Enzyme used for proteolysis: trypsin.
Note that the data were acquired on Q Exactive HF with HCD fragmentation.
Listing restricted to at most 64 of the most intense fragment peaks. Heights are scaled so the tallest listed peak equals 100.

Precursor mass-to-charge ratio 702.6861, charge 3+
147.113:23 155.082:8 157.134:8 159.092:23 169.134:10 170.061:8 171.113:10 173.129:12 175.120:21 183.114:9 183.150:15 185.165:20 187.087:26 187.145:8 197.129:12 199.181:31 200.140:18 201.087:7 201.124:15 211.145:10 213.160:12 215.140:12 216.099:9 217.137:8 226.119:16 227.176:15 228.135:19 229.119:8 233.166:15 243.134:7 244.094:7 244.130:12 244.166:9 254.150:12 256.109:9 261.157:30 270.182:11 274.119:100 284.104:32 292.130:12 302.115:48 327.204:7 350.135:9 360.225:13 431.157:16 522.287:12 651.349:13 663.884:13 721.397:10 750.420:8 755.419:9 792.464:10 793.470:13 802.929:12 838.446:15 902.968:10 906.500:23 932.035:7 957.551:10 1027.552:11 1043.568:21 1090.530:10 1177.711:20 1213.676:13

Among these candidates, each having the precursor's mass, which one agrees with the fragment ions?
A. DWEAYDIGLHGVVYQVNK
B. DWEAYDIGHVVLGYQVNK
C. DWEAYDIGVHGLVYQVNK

A, i.e. DWEAYDIGLHGVVYQVNK.

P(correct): 0.99
Peak labels:
147.113 y1+ +K
261.157 y2+ +N
360.225 y3+ +V
651.349 y5+ +YQ
750.420 y6+ +V
906.500 y8+ +GV
1043.568 y9+ +H
522.287 y9++
1213.676 y11+ +GL
663.884 y12++ +I
721.397 y13++ +D
802.929 y14++ +Y
838.446 y15++ +A
902.968 y16++ +E
302.115 b2+ +DW
431.157 b3+ +E
244.130 y2-NH3+
284.104 b2-H2O+
274.119 a2+
171.113 internal-IG
200.140 internal-QV-CO
201.087 internal-EA
201.124 internal-DI-CO
228.135 internal-QV
229.119 internal-DI
292.130 internal-YQ
350.135 internal-AYD
159.092 immonium W